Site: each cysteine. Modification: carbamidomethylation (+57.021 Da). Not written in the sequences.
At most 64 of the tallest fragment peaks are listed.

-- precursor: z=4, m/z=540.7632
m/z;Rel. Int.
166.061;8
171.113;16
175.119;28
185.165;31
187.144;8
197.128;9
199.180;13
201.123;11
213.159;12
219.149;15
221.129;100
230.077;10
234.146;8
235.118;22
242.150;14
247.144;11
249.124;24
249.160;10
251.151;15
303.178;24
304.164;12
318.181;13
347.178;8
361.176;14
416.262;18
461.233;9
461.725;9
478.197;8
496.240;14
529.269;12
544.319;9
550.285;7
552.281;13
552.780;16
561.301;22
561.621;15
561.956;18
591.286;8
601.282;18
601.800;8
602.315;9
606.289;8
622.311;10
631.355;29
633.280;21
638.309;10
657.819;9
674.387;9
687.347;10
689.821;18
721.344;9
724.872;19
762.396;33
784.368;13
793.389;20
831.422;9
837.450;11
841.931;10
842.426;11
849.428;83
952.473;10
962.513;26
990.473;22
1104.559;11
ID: TFNDPHFTTHLAM[+15.9949]SQIGAR - firm
Formula: C94H142N28O29S | Calculated monoisotopic mass: 2159.0218 Da | Matched intensity: 52% | Bond coverage: 12 of 18 | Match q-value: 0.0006 | Precursor neutral mass: 2159.024 Da
Ions assigned:
ion	m/z
y1	175.119
y3	303.178
y4	416.262
y5	544.319
y6	631.355
y8	849.428
y9	962.513
y10^2	550.285
y13^2	724.872
y14^2	793.389
y14^3	529.269
y15^2	841.931
y15^3	561.621
b2	249.124
b4	478.197
y8-H2O	831.422
a2	221.129
internal-IG	171.113
internal-ND	230.077
internal-PH	235.118
internal-QI	242.150
internal-HL	251.151
internal-PHFTTH	721.344
y15^3 13C	561.956
y15^2 13C	842.426

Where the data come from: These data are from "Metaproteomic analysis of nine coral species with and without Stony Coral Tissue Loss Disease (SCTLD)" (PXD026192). Experimental condition: organism: Dichocoenia stokesii; material: coral nubbin (tissue with skeleton). enzyme=trypsin. Acquired on Orbitrap Fusion Lumos.